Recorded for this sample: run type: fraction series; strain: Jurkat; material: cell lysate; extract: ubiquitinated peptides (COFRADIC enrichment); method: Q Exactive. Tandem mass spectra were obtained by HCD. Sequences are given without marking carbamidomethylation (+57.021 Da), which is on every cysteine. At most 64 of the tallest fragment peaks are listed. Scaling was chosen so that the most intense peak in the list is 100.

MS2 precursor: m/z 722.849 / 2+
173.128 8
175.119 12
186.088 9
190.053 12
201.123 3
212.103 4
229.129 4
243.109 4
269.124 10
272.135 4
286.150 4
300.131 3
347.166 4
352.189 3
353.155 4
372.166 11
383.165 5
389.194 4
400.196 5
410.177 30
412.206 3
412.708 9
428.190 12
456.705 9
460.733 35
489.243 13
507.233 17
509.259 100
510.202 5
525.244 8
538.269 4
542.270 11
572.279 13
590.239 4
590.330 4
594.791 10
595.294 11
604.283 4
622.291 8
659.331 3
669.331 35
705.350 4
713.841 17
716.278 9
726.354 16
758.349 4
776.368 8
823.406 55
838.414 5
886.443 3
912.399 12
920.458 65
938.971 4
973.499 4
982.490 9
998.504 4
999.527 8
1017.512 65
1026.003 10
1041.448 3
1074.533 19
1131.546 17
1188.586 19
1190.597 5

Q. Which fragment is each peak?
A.
175.119 → y1 +R
347.166 → y3 +GD
572.279 → y6 +PGA
669.331 → y7 +P
726.354 → y8 +G
823.406 → y9 +P
412.206 → y9++
920.458 → y10 +P
460.733 → y10++
1017.512 → y11 +P
509.259 → y11++
1074.533 → y12 +G
1131.546 → y13 +G
1188.586 → y14 +G
594.791 → y14++
186.088 → b3 +AGG
428.190 → b7
525.244 → b8 +P
622.291 → b9 +P
776.368 → b11 +PG
272.135 → y2-H2O
400.196 → y4-H2O
353.155 → b6-H2O
410.177 → b7-H2O
507.233 → b8-H2O
604.283 → b9-H2O
713.841 → precursor-H2O++
212.103 → internal GGP
243.109 → internal GGAG
269.124 → internal GGGP
595.294 → y14++ M+1

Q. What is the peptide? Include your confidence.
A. AGGAGGGPPPGPPGAGDR
Conf.: very strong, 99%

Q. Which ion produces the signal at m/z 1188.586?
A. m/z 1188.586 is labelled y14, which refers to the last 14 residues (GGGPPPGPPGAGDR), charge 1+.

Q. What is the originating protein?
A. Far upstream element-binding protein 2 (KHSRP, Q92945), residues 23 to 40.